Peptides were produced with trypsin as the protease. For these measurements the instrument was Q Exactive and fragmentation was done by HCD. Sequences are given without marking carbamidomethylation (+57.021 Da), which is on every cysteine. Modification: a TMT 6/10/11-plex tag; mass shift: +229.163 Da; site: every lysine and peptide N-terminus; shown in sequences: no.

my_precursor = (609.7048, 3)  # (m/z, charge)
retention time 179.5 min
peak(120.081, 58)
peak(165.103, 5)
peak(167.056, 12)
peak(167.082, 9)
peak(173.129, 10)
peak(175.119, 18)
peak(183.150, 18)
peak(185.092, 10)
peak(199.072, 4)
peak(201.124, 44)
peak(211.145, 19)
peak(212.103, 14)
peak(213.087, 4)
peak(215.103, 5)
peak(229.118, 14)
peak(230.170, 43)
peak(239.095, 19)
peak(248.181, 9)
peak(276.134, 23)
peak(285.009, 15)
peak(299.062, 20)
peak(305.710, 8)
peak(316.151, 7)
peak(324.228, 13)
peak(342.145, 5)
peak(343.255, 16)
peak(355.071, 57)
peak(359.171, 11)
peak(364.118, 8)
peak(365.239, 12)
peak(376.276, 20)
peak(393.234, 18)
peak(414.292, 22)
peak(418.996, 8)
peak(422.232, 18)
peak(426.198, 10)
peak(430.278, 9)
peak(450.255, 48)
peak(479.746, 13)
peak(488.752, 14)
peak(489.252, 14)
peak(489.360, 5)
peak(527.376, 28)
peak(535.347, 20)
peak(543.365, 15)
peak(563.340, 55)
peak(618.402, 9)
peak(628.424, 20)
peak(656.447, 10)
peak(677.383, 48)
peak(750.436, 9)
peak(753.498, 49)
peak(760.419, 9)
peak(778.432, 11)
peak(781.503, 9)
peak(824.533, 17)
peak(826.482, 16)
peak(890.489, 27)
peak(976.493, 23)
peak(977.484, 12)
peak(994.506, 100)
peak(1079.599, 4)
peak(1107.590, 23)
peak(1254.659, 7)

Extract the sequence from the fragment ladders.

Precursor m/z 609.7048 at 3+ works out to 1826.093 Da neutral mass.

y ions: C-terminus first, starting mass water plus a proton (19.018):
y1 175.119: +156.101 = R
y? 430.278: +255.159 = a gap, perhaps R + V
y? 543.365: +113.087 = L/I
y? 656.447: +113.082 = L/I
y? 753.498: +97.051 = P
y? 824.533: +71.035 = A
Between the last y ion and the whole peptide (MH+): 1002.57 = a stretch that the mass alone does not identify

b series read N-terminus first; origin at a proton (1.007):
b1 343.255: +342.248 = L/I with the terminal +229.16
b2 414.292: +71.037 = A
b3 527.376: +113.084 = L/I
b4 628.424: +101.048 = T
b6 890.489: +262.065 = a gap, perhaps D + M(+15.99), or M + M

Joining the ladders at b 890.489 and y 824.533: 113.09 = L/I

These singly charged ions give only part of the sequence: LALT[262.065 Da]LAPLL[255.159 Da]R. Read L as L or I.

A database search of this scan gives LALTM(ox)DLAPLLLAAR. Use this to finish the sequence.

262.065 = M(ox)D (calculated 262.062)
255.159 = LAA (calculated 255.158)
The whole peptide comes to 1826.090 Da, against 1826.093 measured.

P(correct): 99%
Identified fragments: {"175.119": "y(1) +R", "430.278": "y(4) +LAA", "543.365": "y(5) +L", "656.447": "y(6) +L", "753.498": "y(7) +P", "824.533": "y(8) +A", "343.255": "b(1) +L", "414.292": "b(2) +A", "527.376": "b(3) +L", "628.424": "b(4) +T", "890.489": "b(6) +M(ox)D", "230.170": "whole tag"}